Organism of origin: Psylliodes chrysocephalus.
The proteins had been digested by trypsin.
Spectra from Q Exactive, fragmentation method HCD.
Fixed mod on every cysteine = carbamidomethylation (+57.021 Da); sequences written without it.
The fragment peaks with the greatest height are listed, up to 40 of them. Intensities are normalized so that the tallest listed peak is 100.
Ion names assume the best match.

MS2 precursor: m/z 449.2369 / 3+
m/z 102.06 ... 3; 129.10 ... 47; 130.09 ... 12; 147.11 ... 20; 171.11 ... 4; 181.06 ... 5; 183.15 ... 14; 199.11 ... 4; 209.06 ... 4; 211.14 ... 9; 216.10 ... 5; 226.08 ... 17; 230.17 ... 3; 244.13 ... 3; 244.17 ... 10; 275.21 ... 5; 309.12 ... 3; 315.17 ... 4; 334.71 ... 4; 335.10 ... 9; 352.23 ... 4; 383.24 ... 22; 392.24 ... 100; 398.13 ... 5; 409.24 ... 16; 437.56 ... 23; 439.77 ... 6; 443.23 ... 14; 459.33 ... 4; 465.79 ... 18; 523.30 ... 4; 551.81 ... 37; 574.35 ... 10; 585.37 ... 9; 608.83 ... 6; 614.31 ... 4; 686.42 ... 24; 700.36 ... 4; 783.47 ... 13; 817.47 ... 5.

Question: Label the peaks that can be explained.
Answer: 129.10 (y1-18); 551.81 (y10^2); 147.11 (y1); 465.79 (y8^2); 226.08 (b2-18); 409.24 (y7^2); 443.23 (precursor-18^3); 130.09 (y1-17); 574.35 (y5); 608.83 (y11^2); 275.21 (y2); 817.47 (y7); 398.13 (b4-18); 216.10 (a2); 459.33 (y4); 523.30 (y9^2); 315.17 (KDA internal); 102.06 (a1); 230.17 (y4^2)

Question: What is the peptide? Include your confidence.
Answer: ENGDIDKDALKK (prob. 0.99)

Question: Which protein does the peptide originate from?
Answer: Uncharacterized protein (PSYICH_LOCUS9930, A0A9P0CXQ2), residues 74 to 85.